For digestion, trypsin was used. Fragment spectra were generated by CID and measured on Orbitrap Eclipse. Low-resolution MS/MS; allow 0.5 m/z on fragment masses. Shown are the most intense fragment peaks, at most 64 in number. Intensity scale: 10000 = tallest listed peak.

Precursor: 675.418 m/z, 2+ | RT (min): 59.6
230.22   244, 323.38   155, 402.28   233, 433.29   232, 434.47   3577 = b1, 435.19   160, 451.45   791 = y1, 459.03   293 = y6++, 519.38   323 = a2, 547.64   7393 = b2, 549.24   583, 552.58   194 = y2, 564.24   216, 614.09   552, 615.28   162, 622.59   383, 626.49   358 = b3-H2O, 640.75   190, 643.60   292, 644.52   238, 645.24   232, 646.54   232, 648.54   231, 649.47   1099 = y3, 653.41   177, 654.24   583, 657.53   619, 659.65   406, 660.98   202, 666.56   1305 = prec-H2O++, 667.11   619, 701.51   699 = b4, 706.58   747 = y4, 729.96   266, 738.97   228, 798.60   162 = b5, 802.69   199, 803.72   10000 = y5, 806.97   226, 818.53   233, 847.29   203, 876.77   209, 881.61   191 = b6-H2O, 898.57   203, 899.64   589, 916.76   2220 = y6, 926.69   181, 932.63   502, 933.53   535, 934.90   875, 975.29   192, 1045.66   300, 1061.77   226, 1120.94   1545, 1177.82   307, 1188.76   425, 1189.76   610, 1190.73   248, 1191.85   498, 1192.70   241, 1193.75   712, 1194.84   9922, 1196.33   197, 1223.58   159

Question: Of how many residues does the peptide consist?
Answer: Length: 7 residues.

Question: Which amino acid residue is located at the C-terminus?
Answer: K = lysine.

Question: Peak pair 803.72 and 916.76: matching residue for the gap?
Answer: Peak-to-peak difference 113.04; matches leucine or isoleucine (L/I), residue mass 113.08.

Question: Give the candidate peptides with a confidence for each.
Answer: [TMTpro]-ELPGPTK[TMTpro]
Assignment confidence: almost certain